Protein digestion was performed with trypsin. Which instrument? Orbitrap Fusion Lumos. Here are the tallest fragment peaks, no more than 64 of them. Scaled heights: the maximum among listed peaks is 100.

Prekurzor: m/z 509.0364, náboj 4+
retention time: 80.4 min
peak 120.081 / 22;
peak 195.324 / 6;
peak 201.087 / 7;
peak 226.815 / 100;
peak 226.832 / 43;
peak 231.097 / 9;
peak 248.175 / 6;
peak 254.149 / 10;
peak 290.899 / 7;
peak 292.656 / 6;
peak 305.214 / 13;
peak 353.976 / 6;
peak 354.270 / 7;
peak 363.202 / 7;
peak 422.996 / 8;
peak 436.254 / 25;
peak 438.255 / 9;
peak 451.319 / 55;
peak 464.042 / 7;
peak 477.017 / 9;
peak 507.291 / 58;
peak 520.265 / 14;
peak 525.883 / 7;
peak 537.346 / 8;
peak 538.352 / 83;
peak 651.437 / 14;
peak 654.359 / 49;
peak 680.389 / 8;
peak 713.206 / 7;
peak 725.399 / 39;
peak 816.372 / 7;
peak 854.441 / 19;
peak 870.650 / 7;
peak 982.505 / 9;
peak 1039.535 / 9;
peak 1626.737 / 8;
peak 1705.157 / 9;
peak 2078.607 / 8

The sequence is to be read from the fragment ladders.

The precursor at m/z 509.0364 with charge 4+ has a neutral mass of 2032.116 Da.

y ladder as read from the C-terminus, with water plus a proton (19.018) as the base:
y1 451.319: +432.301 = K(+304.21)
y2 538.352: +87.033 = S
y3 651.437: +113.085 = L/I
Gap from the last y ion to MH+: 1381.69 = unidentified residues

Series: b; read from: N-terminus; start: a proton (1.007):
b1 436.254: +435.247 = M with the terminal +304.21
b2 507.291: +71.037 = A
b3 654.359: +147.068 = F
b4 725.399: +71.040 = A
b5 854.441: +129.042 = E
b6 982.505: +128.064 = Q
b7 1039.535: +57.030 = G

Across the two ladders, b 1039.535 to the complement of y 651.437: 343.16 = unidentified residues

Sequence with mass gaps: (+304.21)-MAFAEQG{343.16}LSK(+304.21). L is written for L/I.

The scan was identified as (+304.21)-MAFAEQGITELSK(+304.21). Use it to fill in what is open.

Gap 343.16 -> ITE (343.174)
Its calculated mass is 2032.116 Da, and the precursor gives 2032.116.

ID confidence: near certain
Marked peaks: 120.081 immonium F, 201.087 internal AE, 231.097 internal TE, 305.214 tag ion, 436.254 b1, 451.319 y1, 507.291 b2, 538.352 y2, 651.437 y3, 654.359 b3, 725.399 b4, 854.441 b5, 982.505 b6, 1039.535 b7